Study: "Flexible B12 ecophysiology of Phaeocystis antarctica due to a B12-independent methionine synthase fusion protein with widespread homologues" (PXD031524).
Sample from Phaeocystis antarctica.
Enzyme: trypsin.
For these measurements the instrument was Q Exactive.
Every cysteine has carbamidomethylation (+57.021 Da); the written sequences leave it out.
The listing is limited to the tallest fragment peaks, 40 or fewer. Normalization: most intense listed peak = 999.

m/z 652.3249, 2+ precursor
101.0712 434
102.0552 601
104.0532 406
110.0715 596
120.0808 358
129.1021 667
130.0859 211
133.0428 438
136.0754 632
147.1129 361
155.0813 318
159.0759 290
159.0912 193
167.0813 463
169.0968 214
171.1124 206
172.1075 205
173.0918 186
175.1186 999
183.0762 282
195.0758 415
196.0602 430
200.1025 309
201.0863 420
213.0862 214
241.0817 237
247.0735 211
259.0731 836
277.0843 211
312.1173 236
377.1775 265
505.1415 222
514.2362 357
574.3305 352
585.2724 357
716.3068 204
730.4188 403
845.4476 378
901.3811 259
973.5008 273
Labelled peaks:
  101.0712 imm(Q)
  133.0428 imm(C(cam))
  171.1124 b_2
  175.1186 y_1
  574.3305 y_5
  730.4188 y_7
  845.4476 y_8
  973.5008 y_10
Proposed sequence: LGCGADGVASIQR
Est. probability: 99%
Runners-up: none close
Molecular formula: C52H90N18O19S | Calculated mass: 1302.6350 Da | Precursor error: +0.2 ppm | Share of listed intensity explained: 24% | Bond coverage: 6 of 12 | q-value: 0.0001 | Protein match: Protein kinase domain-containing protein (PANT1444_LOCUS12083, A0A7S0HKM8) | Order taken from the database: L1-G2, G4-A5, G7-V8, A9-Q12